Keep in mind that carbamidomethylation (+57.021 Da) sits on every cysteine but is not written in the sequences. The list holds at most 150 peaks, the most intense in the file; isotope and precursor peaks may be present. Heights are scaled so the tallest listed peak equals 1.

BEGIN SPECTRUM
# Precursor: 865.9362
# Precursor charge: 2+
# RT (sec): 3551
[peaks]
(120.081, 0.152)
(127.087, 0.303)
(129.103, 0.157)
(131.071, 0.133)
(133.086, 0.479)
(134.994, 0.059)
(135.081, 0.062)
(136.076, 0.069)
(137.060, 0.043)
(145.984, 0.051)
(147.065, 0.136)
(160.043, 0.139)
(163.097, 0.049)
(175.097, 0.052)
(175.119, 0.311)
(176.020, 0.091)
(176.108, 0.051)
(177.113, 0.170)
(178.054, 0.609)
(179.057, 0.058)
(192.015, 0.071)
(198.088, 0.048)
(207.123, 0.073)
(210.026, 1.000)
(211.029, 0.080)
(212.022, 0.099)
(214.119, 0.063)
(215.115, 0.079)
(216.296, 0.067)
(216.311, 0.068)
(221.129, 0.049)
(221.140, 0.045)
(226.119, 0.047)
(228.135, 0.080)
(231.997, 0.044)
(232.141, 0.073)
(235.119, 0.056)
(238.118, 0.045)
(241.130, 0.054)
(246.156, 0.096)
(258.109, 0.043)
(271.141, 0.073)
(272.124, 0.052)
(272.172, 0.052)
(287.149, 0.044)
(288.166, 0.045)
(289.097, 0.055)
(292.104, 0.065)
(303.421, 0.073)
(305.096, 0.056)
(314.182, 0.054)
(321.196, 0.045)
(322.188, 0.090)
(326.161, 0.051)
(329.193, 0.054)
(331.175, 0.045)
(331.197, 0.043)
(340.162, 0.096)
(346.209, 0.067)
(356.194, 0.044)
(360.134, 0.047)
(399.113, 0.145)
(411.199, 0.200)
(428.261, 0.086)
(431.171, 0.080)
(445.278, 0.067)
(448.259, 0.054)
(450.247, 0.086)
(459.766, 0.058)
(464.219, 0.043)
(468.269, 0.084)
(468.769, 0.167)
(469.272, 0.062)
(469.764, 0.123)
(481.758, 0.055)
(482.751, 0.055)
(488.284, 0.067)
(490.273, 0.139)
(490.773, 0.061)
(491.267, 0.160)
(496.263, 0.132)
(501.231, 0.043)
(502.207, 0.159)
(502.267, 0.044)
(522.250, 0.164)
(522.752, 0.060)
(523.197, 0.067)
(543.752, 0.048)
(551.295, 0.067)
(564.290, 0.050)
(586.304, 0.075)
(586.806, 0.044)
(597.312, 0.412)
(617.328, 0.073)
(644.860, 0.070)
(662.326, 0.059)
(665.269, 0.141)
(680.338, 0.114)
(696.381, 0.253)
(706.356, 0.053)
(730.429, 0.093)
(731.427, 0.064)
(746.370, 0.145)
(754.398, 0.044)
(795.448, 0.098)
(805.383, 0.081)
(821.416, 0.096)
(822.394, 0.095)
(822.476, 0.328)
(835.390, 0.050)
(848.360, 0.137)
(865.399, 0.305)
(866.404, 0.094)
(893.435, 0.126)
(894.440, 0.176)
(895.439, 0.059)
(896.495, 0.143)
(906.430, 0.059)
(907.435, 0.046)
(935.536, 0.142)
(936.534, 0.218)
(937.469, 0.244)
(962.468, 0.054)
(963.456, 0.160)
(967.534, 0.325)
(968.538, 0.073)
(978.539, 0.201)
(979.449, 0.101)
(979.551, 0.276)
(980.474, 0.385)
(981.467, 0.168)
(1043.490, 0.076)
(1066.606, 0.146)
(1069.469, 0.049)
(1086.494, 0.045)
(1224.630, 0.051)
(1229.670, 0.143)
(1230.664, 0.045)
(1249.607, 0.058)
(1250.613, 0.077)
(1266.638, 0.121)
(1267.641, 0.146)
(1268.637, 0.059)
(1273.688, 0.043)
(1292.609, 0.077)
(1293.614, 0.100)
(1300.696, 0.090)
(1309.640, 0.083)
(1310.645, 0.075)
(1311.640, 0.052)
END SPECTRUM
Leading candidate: (+43.01)-VAGCAYVATVVPNNPR (prob. 85%)
Formula: C74H119N23O23S
Calculated monoisotopic mass: 1729.8570 Da
From protein: 2-oxoglutarate:ferredoxin oxidoredutase beta subunit (forB, A0A0S4KU70)
Protein positions: 197-212
Taxon: Candidatus Nitrospira
Measured neutral mass: 1729.858 Da
Residues whose order the peaks leave open: V1-A2, P12-N14
Identified fragments:
175.119: y1
272.172: y2
597.312: y5
696.381: y6
795.448: y7
896.495: y8
967.534: y9
1066.606: y10
1229.670: y11
1300.696: y12
214.119: b2
271.141: b3
431.171: b4
502.207: b5
665.269: b6
136.076: Imm-Y
968.538: y9 M+1
1230.664: y11 M+1

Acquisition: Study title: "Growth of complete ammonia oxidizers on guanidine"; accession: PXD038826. Taxonomy: Candidatus Nitrospira inopinata. Proteomics of the comammox bacterium Nitrospira inopinata grown on guanidine or ammonium as sole substrate. The design compares protein expression between the two substrate treatments, with replicate cultures. Proteolysis was carried out with trypsin. The peptide ions were fragmented by HCD; the mass spectrometer was Q Exactive HF.